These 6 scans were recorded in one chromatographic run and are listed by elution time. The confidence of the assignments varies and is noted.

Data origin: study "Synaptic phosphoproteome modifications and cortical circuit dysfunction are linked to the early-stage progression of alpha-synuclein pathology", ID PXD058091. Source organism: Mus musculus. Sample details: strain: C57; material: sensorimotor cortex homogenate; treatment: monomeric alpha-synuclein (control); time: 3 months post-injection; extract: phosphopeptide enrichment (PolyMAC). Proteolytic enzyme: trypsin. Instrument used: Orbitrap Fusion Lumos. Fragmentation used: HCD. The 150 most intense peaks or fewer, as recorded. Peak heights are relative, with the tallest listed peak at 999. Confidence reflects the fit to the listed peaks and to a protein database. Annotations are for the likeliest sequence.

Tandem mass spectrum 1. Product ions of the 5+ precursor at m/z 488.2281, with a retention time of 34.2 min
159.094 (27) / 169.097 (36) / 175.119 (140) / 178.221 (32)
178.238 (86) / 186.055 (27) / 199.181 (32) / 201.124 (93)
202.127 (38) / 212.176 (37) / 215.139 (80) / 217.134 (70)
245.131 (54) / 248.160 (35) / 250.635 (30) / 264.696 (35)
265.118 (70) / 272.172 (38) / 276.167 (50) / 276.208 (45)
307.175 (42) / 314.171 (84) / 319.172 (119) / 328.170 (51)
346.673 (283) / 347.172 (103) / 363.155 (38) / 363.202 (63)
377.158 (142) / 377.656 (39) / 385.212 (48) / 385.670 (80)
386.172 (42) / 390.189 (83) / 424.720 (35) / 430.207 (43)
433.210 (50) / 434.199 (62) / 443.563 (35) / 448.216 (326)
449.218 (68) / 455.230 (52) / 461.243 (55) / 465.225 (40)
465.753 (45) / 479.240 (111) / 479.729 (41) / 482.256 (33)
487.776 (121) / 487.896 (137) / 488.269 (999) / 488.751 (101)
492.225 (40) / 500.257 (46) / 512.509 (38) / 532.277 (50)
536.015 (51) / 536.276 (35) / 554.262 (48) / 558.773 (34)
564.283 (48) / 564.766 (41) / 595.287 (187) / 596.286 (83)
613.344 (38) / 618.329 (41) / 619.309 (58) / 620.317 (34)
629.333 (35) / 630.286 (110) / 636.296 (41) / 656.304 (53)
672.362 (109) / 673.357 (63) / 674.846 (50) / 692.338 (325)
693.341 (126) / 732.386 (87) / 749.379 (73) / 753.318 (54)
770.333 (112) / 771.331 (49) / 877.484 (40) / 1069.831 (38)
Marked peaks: 175.119 -> y_1 | 265.118 -> a_2 | 363.202 -> y_3 | 433.210 -> y_7(2+) | 276.167 -> y_2 | 500.257 -> y_4 | 307.175 -> y_5(2+) | 613.344 -> y_5 | 482.256 -> y_4-18 | 250.635 -> y_4(2+)
Potential peptides:
  YEDIKS[+79.9663]KEEQELHDIHSTR (0.70)
  Y[+79.9663]EDIKSKEEQELHDIHSTR (0.20)

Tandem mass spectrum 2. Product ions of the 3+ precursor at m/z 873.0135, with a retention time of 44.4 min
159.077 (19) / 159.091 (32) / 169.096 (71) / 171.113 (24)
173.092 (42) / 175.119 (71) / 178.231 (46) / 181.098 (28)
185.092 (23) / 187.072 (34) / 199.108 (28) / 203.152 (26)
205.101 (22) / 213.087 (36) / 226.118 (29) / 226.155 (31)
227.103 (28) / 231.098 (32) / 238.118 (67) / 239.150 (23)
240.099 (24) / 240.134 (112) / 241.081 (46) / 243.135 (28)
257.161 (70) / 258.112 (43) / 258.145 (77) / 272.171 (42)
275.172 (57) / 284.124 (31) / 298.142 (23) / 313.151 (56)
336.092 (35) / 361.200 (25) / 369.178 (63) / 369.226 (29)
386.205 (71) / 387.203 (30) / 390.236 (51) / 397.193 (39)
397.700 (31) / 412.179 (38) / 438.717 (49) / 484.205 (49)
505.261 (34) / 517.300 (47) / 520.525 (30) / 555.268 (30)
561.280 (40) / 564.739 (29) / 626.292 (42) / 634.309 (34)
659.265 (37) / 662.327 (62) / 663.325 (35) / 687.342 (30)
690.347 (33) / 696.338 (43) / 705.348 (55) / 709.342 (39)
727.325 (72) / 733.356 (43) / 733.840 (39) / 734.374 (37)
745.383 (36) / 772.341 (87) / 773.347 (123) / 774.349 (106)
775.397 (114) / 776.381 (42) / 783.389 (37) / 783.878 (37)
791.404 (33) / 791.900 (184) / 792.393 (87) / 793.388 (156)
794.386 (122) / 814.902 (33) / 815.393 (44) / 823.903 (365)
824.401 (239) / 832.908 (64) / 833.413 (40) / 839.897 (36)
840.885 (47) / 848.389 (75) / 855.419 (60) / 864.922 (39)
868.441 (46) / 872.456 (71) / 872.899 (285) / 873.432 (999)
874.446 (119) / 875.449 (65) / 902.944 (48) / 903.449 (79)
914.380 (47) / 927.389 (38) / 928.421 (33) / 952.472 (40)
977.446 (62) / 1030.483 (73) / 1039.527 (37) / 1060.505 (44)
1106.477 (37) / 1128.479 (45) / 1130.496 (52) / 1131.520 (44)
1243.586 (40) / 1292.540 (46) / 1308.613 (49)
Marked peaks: 848.389 -> y_7 | 175.119 -> y_1 | 662.327 -> y_5 | 977.446 -> y_8 | 1292.540 -> y_11 | 733.356 -> y_6 | 561.280 -> y_4 | 412.179 -> b_5-18 | 1106.477 -> y_9 | 663.325 -> y_5 iso1 | 159.091 -> imm(W) | 361.200 -> y_2
Potential peptides:
  GAATEPSQEGS[+79.9663]TEGEEEDATEAWR (0.30)
  GAATEPS[+79.9663]QEGSTEGEEEDATEAWR (0.25)
  GAAT[+79.9663]EPSQEGSTEGEEEDATEAWR (0.20)
  GAATEPSQEGST[+79.9663]EGEEEDATEAWR (0.10)

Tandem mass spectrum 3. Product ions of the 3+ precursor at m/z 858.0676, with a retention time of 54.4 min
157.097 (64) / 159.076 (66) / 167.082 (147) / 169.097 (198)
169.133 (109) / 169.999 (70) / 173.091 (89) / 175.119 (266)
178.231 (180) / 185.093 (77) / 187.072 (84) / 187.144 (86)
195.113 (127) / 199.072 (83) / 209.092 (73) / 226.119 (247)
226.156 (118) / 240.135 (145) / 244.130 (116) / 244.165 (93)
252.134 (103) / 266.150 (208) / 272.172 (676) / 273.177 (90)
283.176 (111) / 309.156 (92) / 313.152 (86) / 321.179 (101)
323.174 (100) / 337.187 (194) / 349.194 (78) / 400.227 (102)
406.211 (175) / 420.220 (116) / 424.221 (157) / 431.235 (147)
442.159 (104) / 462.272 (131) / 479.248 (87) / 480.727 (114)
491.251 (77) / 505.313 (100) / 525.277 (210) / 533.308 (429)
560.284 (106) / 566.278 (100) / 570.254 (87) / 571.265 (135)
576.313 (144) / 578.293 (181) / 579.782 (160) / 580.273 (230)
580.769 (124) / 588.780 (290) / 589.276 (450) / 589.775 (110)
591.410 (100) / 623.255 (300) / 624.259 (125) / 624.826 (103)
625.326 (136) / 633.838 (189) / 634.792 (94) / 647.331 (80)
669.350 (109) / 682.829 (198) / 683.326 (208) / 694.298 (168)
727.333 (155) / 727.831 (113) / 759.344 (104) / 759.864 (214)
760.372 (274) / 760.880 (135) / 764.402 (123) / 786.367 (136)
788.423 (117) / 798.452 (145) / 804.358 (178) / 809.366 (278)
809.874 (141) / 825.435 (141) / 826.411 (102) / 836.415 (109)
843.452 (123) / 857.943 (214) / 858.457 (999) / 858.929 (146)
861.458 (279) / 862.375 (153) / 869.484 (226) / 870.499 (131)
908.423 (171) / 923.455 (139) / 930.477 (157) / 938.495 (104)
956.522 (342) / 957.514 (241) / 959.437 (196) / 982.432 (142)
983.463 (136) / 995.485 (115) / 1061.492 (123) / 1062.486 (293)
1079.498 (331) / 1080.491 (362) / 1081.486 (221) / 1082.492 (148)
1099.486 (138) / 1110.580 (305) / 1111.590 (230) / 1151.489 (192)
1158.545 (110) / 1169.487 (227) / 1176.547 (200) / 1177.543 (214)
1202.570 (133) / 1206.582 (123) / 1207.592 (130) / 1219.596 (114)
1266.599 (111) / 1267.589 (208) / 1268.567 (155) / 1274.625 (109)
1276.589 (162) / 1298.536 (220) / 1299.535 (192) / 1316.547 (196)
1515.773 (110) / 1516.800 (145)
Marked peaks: 272.172 -> y_2 | 533.308 -> b_6 | 956.522 -> b_11 | 623.255 -> y_5 | 861.458 -> y_9-98 | 760.372 -> y_16-98(2+) iso1 | 175.119 -> y_1 | 869.484 -> b_10 | 759.864 -> y_16-98(2+) | 525.277 -> y_5-98 | 1267.589 -> y_13-98 | 266.150 -> b_3 | 683.326 -> y_14-98(2+) iso1 | 169.097 -> b_2 | 682.829 -> y_14-98(2+) | 959.437 -> y_9 | 337.187 -> internal PPAA | 694.298 -> y_6 | 424.221 -> internal PPAAS | 862.375 -> y_8 | 431.235 -> y_9-98(2+) | 798.452 -> b_9 | 240.135 -> internal PAA | 1099.486 -> y_11-98 | 760.880 -> y_16-98(2+) iso2 | 1202.570 -> y_25(2+) | 462.272 -> internal PPGPL | 624.259 -> y_5 iso1 | 764.402 -> y_8-98 | 420.220 -> b_5 | 252.134 -> internal PPG | 505.313 -> a_6 | 323.174 -> b_4 | 273.177 -> y_2 iso1 | 313.152 -> internal ASPG
Potential peptides:
  APPGPLPPAASPGPPAAS[+79.9663]PPAAPSS[+79.9663]PR (0.75)
  APPGPLPPAASPGPPAAS[+79.9663]PPAAPS[+79.9663]SPR (0.15)

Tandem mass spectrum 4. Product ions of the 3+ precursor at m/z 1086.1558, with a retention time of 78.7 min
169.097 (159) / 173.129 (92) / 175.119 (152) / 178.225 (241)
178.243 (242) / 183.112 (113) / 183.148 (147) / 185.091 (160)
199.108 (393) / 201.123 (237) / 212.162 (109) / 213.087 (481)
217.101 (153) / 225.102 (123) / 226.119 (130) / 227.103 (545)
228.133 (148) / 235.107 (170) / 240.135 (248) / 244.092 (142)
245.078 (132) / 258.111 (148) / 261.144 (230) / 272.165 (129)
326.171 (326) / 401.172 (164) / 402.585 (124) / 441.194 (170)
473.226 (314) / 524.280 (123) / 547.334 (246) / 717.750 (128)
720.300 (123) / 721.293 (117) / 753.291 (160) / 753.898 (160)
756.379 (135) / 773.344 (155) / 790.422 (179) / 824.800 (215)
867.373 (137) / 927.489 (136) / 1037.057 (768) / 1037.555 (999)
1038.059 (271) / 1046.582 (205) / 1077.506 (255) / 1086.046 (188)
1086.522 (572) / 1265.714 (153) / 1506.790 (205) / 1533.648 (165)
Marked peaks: 1506.790 -> y_15 | 790.422 -> y_8 | 401.172 -> b_3 | 753.898 -> y_15(2+) | 867.373 -> b_7 | 927.489 -> y_9 | 720.300 -> b_6
Potential peptides:
  REDGFDFS[+79.9663]NEADSSIPGSPIQHGSTDLGIK (0.35)
  REDGFDFSNEADS[+79.9663]SIPGSPIQHGSTDLGIK (0.15)
  REDGFDFSNEADSS[+79.9663]IPGSPIQHGSTDLGIK (0.10)

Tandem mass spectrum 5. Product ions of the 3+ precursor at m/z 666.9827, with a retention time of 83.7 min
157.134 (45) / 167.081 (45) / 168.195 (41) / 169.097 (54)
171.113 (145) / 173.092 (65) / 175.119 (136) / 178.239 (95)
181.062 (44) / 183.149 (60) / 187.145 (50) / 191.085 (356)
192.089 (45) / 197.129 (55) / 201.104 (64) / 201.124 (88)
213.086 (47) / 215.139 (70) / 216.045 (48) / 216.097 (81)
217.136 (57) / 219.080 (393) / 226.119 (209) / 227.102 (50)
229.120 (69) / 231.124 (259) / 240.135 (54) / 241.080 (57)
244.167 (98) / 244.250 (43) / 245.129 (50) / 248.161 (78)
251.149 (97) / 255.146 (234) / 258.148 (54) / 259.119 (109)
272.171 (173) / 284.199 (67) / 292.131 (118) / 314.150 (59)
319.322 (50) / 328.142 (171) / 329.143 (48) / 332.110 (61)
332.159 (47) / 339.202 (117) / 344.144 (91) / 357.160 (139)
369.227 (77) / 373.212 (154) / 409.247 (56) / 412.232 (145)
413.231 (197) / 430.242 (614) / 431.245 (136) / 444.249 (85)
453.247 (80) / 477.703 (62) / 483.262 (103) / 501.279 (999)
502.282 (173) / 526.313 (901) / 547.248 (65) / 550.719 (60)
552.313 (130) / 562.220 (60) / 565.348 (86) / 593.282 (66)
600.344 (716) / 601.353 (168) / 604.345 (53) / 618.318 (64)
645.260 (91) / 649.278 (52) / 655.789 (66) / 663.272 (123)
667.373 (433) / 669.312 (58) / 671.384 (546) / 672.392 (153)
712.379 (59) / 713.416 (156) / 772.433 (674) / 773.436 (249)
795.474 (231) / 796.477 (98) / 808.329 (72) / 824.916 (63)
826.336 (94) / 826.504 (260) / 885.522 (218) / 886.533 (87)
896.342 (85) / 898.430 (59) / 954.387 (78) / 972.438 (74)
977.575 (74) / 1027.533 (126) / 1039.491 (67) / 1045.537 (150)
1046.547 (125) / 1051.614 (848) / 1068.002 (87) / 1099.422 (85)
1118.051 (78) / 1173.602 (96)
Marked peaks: 501.279 -> y_5 | 600.344 -> y_6 | 772.433 -> y_8 | 430.242 -> y_4 | 671.384 -> y_7 | 219.080 -> b_2 | 191.085 -> a_2 | 773.436 -> y_8 iso1 | 255.146 -> y_2-17 | 885.522 -> y_9 | 272.171 -> y_2 | 502.282 -> y_5 iso1 | 601.353 -> y_6 iso1 | 672.392 -> y_7 iso1 | 1045.537 -> y_10 | 412.232 -> y_4-18 | 175.119 -> y_1 | 431.245 -> y_4 iso1 | 1027.533 -> y_10-18 | 1046.547 -> y_10 iso1 | 663.272 -> b_6 | 292.131 -> internal YQ | 483.262 -> y_5-18 | 1173.602 -> y_11 | 826.336 -> b_7 | 645.260 -> b_6-18 | 344.144 -> internal IDD | 201.124 -> internal ID-28 | 954.387 -> b_8 | 808.329 -> b_7-18 | 215.139 -> internal LT | 229.120 -> internal ID | 173.092 -> internal TA | 332.110 -> internal DDT | 562.220 -> b_5 | 314.150 -> b_3-18 | 197.129 -> internal LT-18 | 187.145 -> internal LT-28 | 332.159 -> b_3 | 192.089 -> a_2 iso1
Potential peptides:
  SMIDDTYQC[+57.0215]LTAVAGTPR (0.99)
Monoisotopic mass: 1997.9187 Da
Error: +3.8 ppm
Probably mixed in: GLIPQLIGVAPEK (2+, m/z 667.91): 171.113 -> b_2 | 284.199 -> b_3 | 444.249 -> y_4 | 713.416 -> y_7 | 826.504 -> y_8 | 1051.614 -> y_10

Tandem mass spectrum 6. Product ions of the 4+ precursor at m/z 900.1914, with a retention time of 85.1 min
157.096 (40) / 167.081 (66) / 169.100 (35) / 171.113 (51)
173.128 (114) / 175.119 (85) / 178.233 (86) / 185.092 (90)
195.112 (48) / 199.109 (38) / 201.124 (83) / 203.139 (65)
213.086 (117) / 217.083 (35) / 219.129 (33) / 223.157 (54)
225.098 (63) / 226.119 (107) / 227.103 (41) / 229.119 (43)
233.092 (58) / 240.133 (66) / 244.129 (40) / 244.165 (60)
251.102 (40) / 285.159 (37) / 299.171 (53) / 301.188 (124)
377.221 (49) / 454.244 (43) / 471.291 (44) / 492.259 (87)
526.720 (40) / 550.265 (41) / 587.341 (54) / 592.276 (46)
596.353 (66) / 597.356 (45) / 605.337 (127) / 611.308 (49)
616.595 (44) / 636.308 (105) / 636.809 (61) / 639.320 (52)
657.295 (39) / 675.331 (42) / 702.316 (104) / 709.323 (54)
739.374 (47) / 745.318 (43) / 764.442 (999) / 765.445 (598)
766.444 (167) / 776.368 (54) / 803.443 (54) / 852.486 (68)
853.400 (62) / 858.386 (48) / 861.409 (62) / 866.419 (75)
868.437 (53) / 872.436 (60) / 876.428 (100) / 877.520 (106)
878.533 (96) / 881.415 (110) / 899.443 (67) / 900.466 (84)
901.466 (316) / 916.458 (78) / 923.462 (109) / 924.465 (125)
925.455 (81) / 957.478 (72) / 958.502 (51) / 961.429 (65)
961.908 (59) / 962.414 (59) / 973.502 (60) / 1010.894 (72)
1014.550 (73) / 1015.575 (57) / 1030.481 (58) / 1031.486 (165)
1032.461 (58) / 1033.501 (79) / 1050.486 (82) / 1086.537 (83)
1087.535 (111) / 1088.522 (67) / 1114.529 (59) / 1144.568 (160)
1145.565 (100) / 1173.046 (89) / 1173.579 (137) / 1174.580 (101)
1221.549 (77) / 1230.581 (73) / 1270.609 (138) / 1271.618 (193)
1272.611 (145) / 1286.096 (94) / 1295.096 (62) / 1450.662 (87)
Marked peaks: 764.442 -> y_8 | 765.445 -> y_8 iso1 | 1271.618 -> b_11-98 | 766.444 -> y_8 iso2 | 1272.611 -> b_11-98 iso1 | 877.520 -> y_9 | 636.308 -> b_11-98(2+) | 175.119 -> y_1 | 240.133 -> internal APA | 596.353 -> y_6 | 636.809 -> b_11-98(2+) iso1 | 709.323 -> b_18(3+) | 299.171 -> internal QAV | 597.356 -> y_6 iso1
Potential peptides:
  SS[+79.9663]PQLDPLRKS[+79.9663]PTMEQAVQTASAHLPAPAPVGR (0.20)
  S[+79.9663]S[+79.9663]PQLDPLRKSPTMEQAVQTASAHLPAPAPVGR (0.20)
  S[+79.9663]SPQLDPLRKS[+79.9663]PTMEQAVQTASAHLPAPAPVGR (0.10)